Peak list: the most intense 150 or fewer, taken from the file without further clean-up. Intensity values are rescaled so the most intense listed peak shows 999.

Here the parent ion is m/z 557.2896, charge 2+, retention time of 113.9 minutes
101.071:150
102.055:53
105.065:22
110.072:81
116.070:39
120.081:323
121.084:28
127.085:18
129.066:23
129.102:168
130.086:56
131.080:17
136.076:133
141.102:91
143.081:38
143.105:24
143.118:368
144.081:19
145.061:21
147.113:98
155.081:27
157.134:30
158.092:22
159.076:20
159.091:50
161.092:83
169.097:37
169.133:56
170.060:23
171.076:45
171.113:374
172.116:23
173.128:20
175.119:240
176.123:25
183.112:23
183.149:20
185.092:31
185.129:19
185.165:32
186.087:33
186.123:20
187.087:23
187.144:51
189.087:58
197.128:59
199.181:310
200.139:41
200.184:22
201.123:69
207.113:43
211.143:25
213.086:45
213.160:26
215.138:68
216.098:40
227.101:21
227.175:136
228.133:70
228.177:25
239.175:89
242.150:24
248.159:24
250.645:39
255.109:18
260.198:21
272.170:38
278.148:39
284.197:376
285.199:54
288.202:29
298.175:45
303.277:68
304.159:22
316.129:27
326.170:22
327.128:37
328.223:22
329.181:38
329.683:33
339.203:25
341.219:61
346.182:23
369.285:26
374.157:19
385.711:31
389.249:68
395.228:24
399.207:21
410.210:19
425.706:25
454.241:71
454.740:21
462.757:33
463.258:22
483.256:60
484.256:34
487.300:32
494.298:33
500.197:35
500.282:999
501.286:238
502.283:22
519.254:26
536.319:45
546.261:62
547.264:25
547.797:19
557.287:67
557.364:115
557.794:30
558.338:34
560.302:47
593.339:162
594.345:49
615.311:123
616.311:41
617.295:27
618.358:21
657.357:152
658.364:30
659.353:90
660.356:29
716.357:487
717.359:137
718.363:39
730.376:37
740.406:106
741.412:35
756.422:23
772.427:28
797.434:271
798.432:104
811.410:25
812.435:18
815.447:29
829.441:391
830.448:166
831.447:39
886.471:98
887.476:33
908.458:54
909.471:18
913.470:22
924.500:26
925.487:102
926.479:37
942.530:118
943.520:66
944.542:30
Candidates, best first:
  TSQGFGFTLR [0.99]
Modified residues: none
Chemical formula: C50H76N14O15
Precursor error: +2.9 ppm
Cleavages seen: 8 of 9
Organism: Homo sapiens
Neutral mass: 1112.565 Da
Residues the ladder does not order: T1-S2
Fragment matches: 175.119: y1 +R | 288.202: y2 +L | 389.249: y3 +T | 536.319: y4 +F | 593.339: y5 +G | 740.406: y6 +F | 797.434: y7 +G | 925.487: y8 +Q | 189.087: b2 +TS | 158.092: y1-NH3 | 908.458: y8-NH3 | 454.241: y8-H2O++ | 171.076: b2-H2O | 161.092: a2 | 557.287: p++ | 101.071: immonium Q | 120.081: immonium F | 121.084: immonium F 13C | 176.123: y1 13C | 454.740: y8-H2O++ 13C | 594.345: y5 13C | 741.412: y6 13C | 798.432: y7 13C

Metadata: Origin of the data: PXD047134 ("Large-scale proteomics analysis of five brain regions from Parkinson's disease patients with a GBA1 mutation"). The sample derives from Homo sapiens. Conditions of this sample: material: brain tissue; clinical group: control. The digestion used trypsin. Instrument used: Q Exactive HF. Fragmentation used: HCD.